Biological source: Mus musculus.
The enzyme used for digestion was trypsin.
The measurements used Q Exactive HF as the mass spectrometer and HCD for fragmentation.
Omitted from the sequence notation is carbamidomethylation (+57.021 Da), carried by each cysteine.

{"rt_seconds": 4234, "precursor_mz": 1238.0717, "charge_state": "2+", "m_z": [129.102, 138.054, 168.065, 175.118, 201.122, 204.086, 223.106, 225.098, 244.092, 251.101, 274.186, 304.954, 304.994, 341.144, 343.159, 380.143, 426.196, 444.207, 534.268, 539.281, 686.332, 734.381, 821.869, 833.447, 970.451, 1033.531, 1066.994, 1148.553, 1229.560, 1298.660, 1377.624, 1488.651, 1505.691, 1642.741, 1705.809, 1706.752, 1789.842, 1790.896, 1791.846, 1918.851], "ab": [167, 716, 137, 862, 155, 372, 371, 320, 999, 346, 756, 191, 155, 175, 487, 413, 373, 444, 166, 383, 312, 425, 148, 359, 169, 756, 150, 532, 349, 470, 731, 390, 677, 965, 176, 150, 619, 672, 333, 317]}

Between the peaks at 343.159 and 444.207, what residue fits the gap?
The interval measures 101.048 and matches threonine (T), residue mass 101.048.

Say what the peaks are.
175.12 y1, 201.12 int VT, 244.09 b2, 274.19 y2, 343.16 b3, 426.20 b4-H2O, 444.21 b4, 534.27 y4, 539.28 b5-H2O, 686.33 b6, 734.38 y6, 833.45 y7, 970.45 b8, 1033.53 y9, 1066.99 y18^2, 1148.55 y10, 1229.56 parent-NH3^2, 1377.62 y12, 1488.65 y13-NH3, 1505.69 y13, 1642.74 y14, 1918.85 y16

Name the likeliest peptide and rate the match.
* NEVTLEFHQNDDAEVSLMEVR (very high)

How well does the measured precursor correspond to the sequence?
The deviation from the calculated m/z of 1238.0765 is -3.8 ppm.

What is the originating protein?
FACT complex subunit SSRP1 (Ssrp1, Q08943), residues 144 to 164.

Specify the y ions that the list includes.
y1, y2, y4, y6, y7, y9, y10, y12, y13, y14, y16 and y18.